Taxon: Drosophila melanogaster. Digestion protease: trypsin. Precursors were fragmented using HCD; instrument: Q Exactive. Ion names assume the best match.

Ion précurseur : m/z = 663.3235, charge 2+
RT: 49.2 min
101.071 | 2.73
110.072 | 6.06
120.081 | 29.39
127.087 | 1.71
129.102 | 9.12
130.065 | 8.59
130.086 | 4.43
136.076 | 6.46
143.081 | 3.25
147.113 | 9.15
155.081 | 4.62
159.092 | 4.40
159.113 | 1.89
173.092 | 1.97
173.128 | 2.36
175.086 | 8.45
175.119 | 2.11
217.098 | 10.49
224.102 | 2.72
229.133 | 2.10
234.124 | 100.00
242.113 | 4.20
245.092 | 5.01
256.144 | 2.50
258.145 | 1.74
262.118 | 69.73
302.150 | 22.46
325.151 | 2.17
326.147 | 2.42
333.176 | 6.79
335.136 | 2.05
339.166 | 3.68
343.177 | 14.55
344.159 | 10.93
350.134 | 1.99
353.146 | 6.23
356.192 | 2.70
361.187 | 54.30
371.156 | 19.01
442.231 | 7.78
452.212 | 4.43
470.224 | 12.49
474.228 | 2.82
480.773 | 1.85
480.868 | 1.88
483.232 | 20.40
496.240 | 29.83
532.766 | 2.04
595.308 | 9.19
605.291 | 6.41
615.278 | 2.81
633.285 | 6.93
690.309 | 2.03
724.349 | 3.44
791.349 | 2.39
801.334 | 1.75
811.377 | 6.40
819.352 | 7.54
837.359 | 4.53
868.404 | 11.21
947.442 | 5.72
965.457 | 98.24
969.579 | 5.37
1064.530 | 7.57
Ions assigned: 147.113 y1 | 333.176 y3 | 496.240 y4 | 595.308 y5 | 724.349 y6 | 811.377 y7 | 868.404 y8 | 965.457 y9 | 483.232 y9++ | 1064.530 y10 | 532.766 y10++ | 262.118 b2 | 361.187 b3 | 129.102 y1-H2O | 130.086 y1-NH3 | 258.145 y2-H2O | 947.442 y9-H2O | 474.228 y9-H2O++ | 245.092 b2-NH3 | 343.177 b3-H2O | 344.159 b3-NH3 | 234.124 a2 | 127.087 PG-CO internal | 155.081 PG internal | 224.102 PGS-H2O internal | 242.113 PGS internal | 350.134 YGE internal | 371.156 PGSE internal | 470.224 PGSEV internal | 633.285 PGSEVY internal | 120.081 F immonium | 136.076 Y immonium
Peptide: NFVPGSEVYGEK, confident
Precursor error: +1.9 ppm
Bonds covered: 9 of 11
Source protein: rRNA 2'-O-methyltransferase fibrillarin (Fib, Q9W1V3)
Precursor neutral mass: 1324.632 Da